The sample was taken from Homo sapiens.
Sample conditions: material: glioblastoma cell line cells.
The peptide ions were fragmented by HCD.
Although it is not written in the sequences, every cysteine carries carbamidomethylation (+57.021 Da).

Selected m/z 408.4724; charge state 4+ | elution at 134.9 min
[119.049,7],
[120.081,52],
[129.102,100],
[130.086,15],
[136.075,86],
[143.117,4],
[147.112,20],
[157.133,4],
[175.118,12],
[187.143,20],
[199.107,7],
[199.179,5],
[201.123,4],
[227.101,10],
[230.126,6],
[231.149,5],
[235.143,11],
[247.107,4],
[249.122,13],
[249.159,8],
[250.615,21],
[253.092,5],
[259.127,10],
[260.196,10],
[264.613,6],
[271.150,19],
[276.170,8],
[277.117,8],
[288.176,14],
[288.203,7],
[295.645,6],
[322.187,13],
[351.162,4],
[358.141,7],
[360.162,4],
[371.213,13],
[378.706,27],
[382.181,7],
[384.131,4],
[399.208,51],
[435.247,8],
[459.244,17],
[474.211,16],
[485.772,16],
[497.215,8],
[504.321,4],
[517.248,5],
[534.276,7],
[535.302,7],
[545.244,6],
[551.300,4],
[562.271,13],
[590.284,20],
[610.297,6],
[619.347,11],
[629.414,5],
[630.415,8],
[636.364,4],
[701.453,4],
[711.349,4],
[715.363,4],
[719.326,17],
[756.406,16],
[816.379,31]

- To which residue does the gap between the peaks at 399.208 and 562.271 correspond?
  The spacing comes out at 163.063. That corresponds to tyrosine (Y), residue mass 163.063.

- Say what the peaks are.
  {"y1-H2O": 129.102, "y1-NH3": 130.086, "immonium Y": 136.075, "y1": 147.112, "y3^2": 187.143, "y2": 260.196, "b2": 271.150, "a3": 371.213, "y6^2": 378.706, "b3-NH3": 382.181, "int HDM": 384.131, "b3": 399.208, "y7^2": 435.247, "y8^2": 485.772, "int LHDM": 497.215, "y4": 504.321, "a4": 534.276, "y9^2": 535.302, "b4-NH3": 545.244, "b4": 562.271, "y5": 619.347, "y6": 756.406}

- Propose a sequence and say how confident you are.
  * RNQYVTLHDMILK (secure, 99%)

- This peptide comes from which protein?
  Proteasome activator complex subunit 3 (PSME3, P61289), residues 225 to 237.

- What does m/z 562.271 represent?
  m/z 562.271 is due to b4, that is, the first 4 residues (RNQY), charge 1+.

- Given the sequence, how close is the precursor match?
  The calculated m/z equals 408.4738; accordingly, the error equals -3.4 ppm.

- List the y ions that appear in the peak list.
  y1, y2, y3, y4, y5, y6, y7, y8 and y9.